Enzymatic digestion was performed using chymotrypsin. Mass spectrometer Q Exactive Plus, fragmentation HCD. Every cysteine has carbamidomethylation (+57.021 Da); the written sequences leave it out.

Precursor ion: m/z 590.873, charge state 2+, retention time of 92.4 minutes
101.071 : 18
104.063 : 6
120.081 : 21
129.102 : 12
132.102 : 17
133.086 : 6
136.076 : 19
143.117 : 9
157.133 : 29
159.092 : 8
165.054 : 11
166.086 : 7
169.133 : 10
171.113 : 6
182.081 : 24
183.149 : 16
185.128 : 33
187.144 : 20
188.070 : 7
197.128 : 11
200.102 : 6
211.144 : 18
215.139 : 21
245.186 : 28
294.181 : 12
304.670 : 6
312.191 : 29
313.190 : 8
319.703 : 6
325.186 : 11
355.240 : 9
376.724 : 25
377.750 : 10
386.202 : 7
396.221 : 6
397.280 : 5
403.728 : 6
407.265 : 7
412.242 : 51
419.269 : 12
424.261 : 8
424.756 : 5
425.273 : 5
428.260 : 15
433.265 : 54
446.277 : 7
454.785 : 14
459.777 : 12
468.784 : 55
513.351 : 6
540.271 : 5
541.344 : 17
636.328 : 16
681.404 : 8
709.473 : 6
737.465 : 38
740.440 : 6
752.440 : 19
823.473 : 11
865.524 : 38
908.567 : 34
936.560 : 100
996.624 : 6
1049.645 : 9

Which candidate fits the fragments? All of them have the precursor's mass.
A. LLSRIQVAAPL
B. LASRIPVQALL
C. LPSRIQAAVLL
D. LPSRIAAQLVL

B, namely LASRIPVQALL. Matched ions (b and y): 2 for A, 13 for B, 6 for C and 4 for D.

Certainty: 99%
Fragment matches:
m/z 132.102: y1
m/z 245.186: y2
m/z 996.624: y9
m/z 185.128: b2
m/z 428.260: b4
m/z 541.344: b5
m/z 319.703: b6^2
m/z 737.465: b7
m/z 865.524: b8
m/z 433.265: b8^2
m/z 936.560: b9
m/z 468.784: b9^2
m/z 1049.645: b10
m/z 424.261: b8-H2O^2
m/z 424.756: b8-NH3^2
m/z 459.777: b9-H2O^2
m/z 157.133: a2
m/z 513.351: a5
m/z 709.473: a7
m/z 908.567: a9
m/z 169.133: int(PV-CO)
m/z 183.149: int(IP-CO)
m/z 197.128: int(PV)
m/z 200.102: int(QA)
m/z 211.144: int(IP)
m/z 325.186: int(PVQ)
m/z 396.221: int(PVQA)
m/z 101.071: Imm-Q